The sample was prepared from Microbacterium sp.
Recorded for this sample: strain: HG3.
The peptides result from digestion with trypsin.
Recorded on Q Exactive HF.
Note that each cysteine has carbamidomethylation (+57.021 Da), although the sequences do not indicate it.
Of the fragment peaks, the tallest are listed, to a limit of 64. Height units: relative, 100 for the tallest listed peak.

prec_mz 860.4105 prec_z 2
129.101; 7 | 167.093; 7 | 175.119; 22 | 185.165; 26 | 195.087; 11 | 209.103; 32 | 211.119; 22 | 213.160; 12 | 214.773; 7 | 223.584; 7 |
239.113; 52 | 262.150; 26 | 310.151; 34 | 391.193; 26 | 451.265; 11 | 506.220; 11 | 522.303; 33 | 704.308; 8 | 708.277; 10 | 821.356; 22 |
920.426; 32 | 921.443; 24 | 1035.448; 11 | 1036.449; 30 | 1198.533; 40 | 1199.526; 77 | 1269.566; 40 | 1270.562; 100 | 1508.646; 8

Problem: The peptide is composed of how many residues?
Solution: Residue count: 15.

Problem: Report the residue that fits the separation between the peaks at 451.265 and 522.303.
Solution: Measured gap 71.038 versus residue mass 71.037: a match to alanine (A).

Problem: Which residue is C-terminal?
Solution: It is arginine (R).

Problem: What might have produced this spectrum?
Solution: LVTHAYDVLSDDESR
Posterior probability: 0.99

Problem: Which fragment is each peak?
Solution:
* 175.119 = y1
* 262.150 = y2
* 391.193 = y3
* 506.220 = y4
* 708.277 = y6
* 821.356 = y7
* 920.426 = y8
* 1035.448 = y9
* 1198.533 = y10
* 1269.566 = y11
* 213.160 = b2
* 451.265 = b4
* 522.303 = b5
* 185.165 = a2
* 209.103 = HA internal
* 211.119 = TH-28 internal
* 239.113 = TH internal
* 310.151 = THA internal

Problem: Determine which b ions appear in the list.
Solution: b2, b4 and b5.

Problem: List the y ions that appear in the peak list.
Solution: y1, y2, y3, y4, y6, y7, y8, y9, y10 and y11.

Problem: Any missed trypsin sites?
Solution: No.